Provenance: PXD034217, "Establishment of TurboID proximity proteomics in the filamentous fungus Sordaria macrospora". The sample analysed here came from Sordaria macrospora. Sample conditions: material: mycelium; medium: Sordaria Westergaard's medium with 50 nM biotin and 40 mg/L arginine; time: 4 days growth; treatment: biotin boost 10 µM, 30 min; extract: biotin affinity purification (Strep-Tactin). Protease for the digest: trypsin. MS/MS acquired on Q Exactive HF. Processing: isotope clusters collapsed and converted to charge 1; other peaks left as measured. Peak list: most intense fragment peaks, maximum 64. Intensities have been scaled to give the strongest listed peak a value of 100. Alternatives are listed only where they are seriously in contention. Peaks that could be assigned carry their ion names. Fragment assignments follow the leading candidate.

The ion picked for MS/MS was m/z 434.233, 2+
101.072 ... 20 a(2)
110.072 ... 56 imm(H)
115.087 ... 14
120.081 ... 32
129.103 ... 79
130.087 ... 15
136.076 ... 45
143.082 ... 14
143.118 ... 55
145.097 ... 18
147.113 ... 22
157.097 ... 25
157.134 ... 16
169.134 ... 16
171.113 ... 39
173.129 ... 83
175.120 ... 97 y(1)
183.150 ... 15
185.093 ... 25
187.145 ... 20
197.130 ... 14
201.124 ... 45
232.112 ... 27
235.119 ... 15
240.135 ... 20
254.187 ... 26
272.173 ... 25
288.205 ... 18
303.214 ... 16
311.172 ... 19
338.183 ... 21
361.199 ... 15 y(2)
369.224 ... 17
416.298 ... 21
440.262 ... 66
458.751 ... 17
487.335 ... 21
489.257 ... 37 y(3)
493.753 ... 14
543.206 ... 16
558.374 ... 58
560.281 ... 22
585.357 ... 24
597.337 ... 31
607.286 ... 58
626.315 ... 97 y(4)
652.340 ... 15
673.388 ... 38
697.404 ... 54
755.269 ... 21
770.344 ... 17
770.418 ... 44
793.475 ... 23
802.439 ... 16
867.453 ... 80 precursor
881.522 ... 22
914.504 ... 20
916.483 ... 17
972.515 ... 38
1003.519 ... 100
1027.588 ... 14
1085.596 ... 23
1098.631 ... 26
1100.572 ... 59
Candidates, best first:
1. GALHQWR | 0.95
Backbone bonds with an ion: 4 of 6 | Neutral mass: 866.451 Da | Residues whose order the peaks leave open: G1-L3